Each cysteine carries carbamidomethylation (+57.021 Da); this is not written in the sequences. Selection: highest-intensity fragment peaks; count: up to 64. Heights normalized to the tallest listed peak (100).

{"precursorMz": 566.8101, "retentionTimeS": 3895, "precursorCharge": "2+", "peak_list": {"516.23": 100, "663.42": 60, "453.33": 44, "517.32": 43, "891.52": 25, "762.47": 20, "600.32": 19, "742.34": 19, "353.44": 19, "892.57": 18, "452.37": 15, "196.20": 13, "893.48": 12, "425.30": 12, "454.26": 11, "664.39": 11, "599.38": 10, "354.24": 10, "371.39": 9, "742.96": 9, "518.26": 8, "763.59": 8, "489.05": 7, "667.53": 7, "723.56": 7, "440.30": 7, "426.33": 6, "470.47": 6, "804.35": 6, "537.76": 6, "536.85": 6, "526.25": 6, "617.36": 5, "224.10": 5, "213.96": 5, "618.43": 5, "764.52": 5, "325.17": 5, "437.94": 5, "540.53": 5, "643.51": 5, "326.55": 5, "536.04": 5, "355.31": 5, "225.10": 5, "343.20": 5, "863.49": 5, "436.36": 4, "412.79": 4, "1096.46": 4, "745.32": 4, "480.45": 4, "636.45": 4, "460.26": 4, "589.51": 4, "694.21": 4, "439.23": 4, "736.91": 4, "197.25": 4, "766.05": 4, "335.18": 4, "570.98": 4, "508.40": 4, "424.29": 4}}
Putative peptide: QIEVFPPFR
Estimated probability: 99%
Could also be: none
PTMs: none; Formula: C55H81N13O13; Error: -1.8 ppm; Neutral mass: 1131.606 Da; Stretches of unproven order: Q1-I2, P6-R9
Interpreted peaks:
| m/z | ion |
|---|---|
| 224.10 | b2-H2O |
| 343.20 | a3 |
| 371.39 | b3 |
| 452.37 | b4-H2O |
| 453.33 | b4-NH3 |
| 454.26 | b4-NH3 isotope |
| 516.23 | y4 |
| 517.32 | y4 isotope |
| 599.38 | b5-H2O |
| 600.32 | b5-NH3 |
| 617.36 | b5 |
| 663.42 | y5 |
| 664.39 | y5 isotope |
| 762.47 | y6 |
| 763.59 | y6 isotope |
| 891.52 | y7 |
| 892.57 | y7 isotope |

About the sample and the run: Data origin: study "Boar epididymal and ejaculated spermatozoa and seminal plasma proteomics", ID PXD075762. Sample species: Sus scrofa domesticus. The digest was prepared with trypsin. For these measurements the instrument was LTQ Orbitrap Velos and fragmentation was done by CID. MS2 resolution: low (0.5 m/z tolerance).